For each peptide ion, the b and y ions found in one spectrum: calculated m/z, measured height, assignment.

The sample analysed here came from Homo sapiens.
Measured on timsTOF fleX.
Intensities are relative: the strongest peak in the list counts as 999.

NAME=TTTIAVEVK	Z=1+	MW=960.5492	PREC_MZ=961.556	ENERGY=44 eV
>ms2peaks
417.234 742 "b4"
474.292 918 "y4"
545.329 878 "y5"
587.340 446 "b6"
658.413 864 "y6"
716.383 378 "b7"
759.461 985 "y7"
815.451 999 "b8"
END

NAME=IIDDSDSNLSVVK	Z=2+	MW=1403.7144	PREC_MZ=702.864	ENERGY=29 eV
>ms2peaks
342.202 586 "b3"
457.229 689 "b4"
545.366 919 "y5"
659.288 746 "b6"
659.409 999 "y6"
746.441 643 "y7"
861.468 700 "y8"
948.500 413 "y9"
973.447 344 "b9"
1063.527 873 "y10"
1178.554 264 "y11"
END

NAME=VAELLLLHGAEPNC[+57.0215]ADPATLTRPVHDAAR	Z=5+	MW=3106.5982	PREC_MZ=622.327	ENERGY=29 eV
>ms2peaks
300.155 74 "b3"
317.193 96 "y3"
413.239 113 "b4"
432.220 40 "y4"
509.308 85 "b10 2+"
511.778 69 "y9 2+"
526.324 69 "b5"
568.320 177 "y10 2+"
569.279 75 "y5"
573.830 104 "b11 2+"
618.844 292 "y11 2+"
622.356 82 "b12 2+"
639.408 77 "b6"
654.363 219 "y12 2+"
679.377 101 "b13 2+"
702.889 999 "y13 2+"
752.492 79 "b7"
760.402 475 "y14 2+"
765.400 56 "y7"
795.921 124 "y15 2+"
875.936 100 "y16 2+"
932.958 81 "y17 2+"
946.572 55 "b9"
981.484 91 "y18 2+"
1017.609 41 "b10"
1046.005 91 "y19 2+"
1110.035 70 "y21 2+"
1146.652 49 "b11"
1291.648 63 "y24 2+"
1357.747 10 "b13"
END

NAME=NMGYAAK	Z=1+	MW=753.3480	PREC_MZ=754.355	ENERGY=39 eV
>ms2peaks
218.150 556 "y2"
246.091 450 "b2"
289.187 404 "y3"
466.175 999 "b4"
509.272 357 "y5"
537.213 384 "b5"
608.250 364 "b6"
END

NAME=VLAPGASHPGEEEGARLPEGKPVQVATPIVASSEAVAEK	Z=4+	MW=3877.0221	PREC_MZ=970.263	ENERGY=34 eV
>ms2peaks
347.193 808 "y3"
733.399 490 "b8"
820.405 454 "y8"
836.426 999 "b17 2+"
1301.695 209 "y13"
END

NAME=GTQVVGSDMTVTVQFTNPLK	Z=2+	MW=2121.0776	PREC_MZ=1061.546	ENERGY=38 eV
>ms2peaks
287.135 778 "b3"
386.203 999 "b4"
471.293 577 "y4"
485.272 577 "b5"
572.340 442 "y5"
629.325 720 "b7"
719.409 442 "y6"
744.352 346 "b8"
875.393 250 "b9"
976.440 423 "b10"
1075.509 577 "b11"
1275.625 346 "b13"
END

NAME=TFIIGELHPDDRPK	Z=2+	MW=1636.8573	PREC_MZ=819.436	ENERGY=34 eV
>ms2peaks
362.207 827 "b3"
515.294 999 "y4"
661.356 505 "b6"
727.373 655 "y6"
774.440 258 "b7"
864.432 236 "y7"
911.499 376 "b8"
1106.559 526 "y9"
1123.578 311 "b10"
1163.580 580 "y10"
1276.664 580 "y11"
END

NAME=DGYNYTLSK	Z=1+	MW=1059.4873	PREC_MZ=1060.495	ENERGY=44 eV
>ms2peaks
448.277 788 "y4"
450.162 739 "b4"
611.340 999 "y5"
714.273 615 "b6"
725.383 749 "y6"
827.357 759 "b7"
945.468 528 "y8"
END

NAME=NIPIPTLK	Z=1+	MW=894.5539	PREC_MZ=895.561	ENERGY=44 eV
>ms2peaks
260.197 489 "y2"
438.271 701 "b4"
458.297 957 "y4"
668.434 999 "y6"
749.456 376 "b7"
781.518 170 "y7"
END

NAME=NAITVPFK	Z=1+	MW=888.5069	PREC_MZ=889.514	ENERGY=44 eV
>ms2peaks
294.181 999 "y2"
299.171 677 "b3"
391.234 774 "y3"
400.219 516 "b4"
490.302 612 "y4"
591.350 505 "y5"
704.434 97 "y6"
END

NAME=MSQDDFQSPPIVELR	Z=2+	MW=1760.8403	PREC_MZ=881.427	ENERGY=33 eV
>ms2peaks
219.080 622 "b2"
417.246 467 "y3"
462.165 999 "b4"
516.314 213 "y4"
577.192 729 "b5"
724.261 720 "b6"
823.504 991 "y7"
852.319 360 "b7"
910.536 90 "y8"
939.351 516 "b8"
1036.404 500 "b9"
1038.594 229 "y9"
1185.663 606 "y10"
1246.541 229 "b11"
1300.690 802 "y11"
1345.609 360 "b12"
1415.717 524 "y12"
END

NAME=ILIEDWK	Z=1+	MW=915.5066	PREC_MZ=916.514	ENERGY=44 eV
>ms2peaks
227.175 724 "b2"
333.192 311 "y2"
340.259 558 "b3"
448.219 999 "y3"
469.302 282 "b4"
577.262 746 "y4"
584.329 652 "b5"
690.346 195 "y5"
770.408 514 "b6"
803.430 369 "y6"
END

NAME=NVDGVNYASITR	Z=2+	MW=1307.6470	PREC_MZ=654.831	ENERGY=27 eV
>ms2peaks
214.119 165 "b2"
276.167 267 "y2"
329.146 145 "b3"
386.167 213 "b4"
389.251 145 "y3"
476.283 261 "y4"
485.235 272 "b5"
547.320 599 "y5"
599.278 372 "b6"
710.383 449 "y6"
762.342 343 "b7"
824.426 999 "y7"
833.379 185 "b8"
920.411 148 "b9"
923.495 230 "y8"
980.516 556 "y9"
1033.495 108 "b10"
1095.543 250 "y10"
END

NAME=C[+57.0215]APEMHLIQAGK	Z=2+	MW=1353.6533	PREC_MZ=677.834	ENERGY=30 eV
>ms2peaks
403.230 641 "y4"
589.211 617 "b5"
629.398 999 "y6"
897.497 691 "y8"
1080.496 876 "b9"
1123.593 604 "y10"
END